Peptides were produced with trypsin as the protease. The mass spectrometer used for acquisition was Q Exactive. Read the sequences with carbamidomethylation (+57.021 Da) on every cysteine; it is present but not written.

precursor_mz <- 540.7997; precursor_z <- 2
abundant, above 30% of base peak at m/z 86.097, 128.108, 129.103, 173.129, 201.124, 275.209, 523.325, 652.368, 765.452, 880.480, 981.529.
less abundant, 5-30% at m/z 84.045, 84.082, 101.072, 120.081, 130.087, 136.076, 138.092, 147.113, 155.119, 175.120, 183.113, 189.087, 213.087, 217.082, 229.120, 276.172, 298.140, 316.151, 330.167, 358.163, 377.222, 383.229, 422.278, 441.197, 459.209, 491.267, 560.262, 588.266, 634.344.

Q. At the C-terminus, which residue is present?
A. Lysine, K.

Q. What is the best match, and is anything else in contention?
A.
- VTDIETFKK (confidence 99%)

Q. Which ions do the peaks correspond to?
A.
  84.045 imm. E-H2O
  84.082 imm. K-NH3
  86.097 imm. L/I
  120.081 imm. F
  129.103 y1-H2O
  130.087 y1-NH3
  147.113 y1
  173.129 a2
  183.113 b2-H2O
  189.087 internal TD-CO
  201.124 b2
  217.082 internal TD
  229.120 internal DI
  275.209 y2
  276.172 internal FK
  298.140 b3-H2O
  316.151 b3
  330.167 internal TDI
  358.163 internal DIE
  377.222 internal TFK
  383.229 y6(2+)
  422.278 y3
  459.209 internal TDIE
  491.267 y8(2+)
  523.325 y4
  652.368 y5
  765.452 y6
  880.480 y7
  981.529 y8

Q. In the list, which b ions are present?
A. b2 and b3.